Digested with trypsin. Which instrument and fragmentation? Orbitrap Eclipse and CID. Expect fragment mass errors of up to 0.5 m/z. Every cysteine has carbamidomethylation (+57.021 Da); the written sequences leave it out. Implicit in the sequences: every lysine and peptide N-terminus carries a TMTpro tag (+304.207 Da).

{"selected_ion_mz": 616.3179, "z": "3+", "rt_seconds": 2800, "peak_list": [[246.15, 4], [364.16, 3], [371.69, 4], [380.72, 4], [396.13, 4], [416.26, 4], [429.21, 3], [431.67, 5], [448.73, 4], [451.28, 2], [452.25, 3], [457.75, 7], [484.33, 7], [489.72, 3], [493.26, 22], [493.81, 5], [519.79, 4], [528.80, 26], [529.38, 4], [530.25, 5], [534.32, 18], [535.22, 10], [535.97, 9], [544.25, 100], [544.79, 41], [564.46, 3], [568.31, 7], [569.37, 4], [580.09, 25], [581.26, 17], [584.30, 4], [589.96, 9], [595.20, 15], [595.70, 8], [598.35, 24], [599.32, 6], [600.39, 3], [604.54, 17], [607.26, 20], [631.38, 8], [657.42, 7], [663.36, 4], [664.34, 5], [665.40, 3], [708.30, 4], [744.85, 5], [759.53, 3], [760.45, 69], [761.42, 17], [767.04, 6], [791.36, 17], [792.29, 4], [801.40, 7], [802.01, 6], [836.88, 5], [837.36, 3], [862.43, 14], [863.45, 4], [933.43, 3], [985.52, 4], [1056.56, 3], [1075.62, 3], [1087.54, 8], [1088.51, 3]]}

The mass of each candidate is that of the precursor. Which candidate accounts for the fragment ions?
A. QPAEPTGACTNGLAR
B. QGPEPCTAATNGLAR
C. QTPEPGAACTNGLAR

Chosen: C (QTPEPGAACTNGLAR). Ion types: b and y; matched: 11 for A, 5 for B and 17 for C.

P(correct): 0.99
Fragment matches: y2 = 246.15; y4 = 416.26; y5 = 530.25; y7 = 791.36; y8 = 862.43; y8²⁺ = 431.67; y9 = 933.43; y11 = 1087.54; y11²⁺ = 544.25; y13²⁺ = 657.42; b2 = 534.32; b4 = 760.45; b7 = 985.52; b7²⁺ = 493.26; b8 = 1056.56; b8²⁺ = 528.80; b12²⁺ = 744.85; b13²⁺ = 801.40; b14²⁺ = 836.88; b4 13C = 761.42; y7 13C = 792.29; y8 13C = 863.45; y11 13C = 1088.51